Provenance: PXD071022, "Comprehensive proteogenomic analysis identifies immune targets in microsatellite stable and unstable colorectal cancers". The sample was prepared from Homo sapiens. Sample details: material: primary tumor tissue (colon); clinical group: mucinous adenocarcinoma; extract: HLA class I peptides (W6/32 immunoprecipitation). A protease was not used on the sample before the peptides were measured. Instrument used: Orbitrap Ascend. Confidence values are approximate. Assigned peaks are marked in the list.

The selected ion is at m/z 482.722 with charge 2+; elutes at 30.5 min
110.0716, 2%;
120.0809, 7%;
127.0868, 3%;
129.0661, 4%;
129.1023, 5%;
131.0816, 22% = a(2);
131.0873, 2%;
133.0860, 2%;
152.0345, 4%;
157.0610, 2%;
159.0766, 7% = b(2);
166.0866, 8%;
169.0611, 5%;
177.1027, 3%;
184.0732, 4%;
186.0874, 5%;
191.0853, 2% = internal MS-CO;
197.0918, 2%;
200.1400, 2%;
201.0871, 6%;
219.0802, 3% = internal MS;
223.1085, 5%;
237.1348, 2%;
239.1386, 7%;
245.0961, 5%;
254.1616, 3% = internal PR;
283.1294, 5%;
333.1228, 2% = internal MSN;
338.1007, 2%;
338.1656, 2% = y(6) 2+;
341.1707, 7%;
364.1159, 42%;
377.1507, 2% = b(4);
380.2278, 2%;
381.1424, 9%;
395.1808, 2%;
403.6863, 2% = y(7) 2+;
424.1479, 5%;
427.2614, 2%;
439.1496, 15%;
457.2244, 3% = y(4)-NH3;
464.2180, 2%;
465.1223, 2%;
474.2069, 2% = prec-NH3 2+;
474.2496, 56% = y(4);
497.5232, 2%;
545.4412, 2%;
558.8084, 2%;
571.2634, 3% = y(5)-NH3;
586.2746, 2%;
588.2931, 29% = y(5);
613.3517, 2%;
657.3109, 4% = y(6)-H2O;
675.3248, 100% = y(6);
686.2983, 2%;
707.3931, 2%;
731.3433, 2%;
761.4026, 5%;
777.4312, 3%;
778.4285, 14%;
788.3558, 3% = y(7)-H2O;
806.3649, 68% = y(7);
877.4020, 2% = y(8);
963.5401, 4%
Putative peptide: SAMSNPRAM (secure, 99%)
Modified residues: none
Cleavages seen: 5 of 8
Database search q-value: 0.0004
Residues whose order the peaks leave open: P6-M9